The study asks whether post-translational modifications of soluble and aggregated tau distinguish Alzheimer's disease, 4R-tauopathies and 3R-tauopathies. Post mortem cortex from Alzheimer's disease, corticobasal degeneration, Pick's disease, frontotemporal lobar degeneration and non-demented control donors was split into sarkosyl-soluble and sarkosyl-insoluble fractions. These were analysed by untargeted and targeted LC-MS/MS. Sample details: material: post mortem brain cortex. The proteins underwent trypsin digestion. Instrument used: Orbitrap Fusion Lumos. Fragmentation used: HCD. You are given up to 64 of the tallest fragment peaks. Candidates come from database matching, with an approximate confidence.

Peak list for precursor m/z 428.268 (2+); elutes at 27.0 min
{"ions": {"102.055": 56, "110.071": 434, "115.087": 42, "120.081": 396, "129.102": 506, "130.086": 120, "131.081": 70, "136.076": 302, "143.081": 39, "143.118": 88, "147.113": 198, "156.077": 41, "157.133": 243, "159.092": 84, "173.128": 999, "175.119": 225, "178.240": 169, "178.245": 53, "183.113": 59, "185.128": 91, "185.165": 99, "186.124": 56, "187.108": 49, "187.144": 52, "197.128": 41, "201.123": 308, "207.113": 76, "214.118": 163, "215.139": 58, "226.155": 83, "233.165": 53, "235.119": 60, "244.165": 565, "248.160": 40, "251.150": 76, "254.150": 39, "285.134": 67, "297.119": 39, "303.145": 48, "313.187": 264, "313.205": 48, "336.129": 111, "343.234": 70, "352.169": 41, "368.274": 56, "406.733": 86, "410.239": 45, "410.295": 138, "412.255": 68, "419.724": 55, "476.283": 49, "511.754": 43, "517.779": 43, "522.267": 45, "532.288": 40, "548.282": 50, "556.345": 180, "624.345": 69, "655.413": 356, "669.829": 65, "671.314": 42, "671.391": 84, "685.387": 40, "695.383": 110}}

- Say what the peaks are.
  129.102 [y1-H2O] | 130.086 [y1-NH3] | 147.113 [y1] | 173.128 [a2] | 183.113 [b2-H2O] | 201.123 [b2] | 226.155 [y2-H2O] | 244.165 [y2] | 313.187 [internal-VNV] | 343.234 [y3] | 410.239 [internal-NVVP] | 412.255 [internal-VNVV] | 556.345 [y5] | 655.413 [y6]

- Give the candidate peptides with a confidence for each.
  SLVNVVPK (almost certain)

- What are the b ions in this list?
  b2.

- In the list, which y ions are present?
  y1, y2, y3, y5 and y6.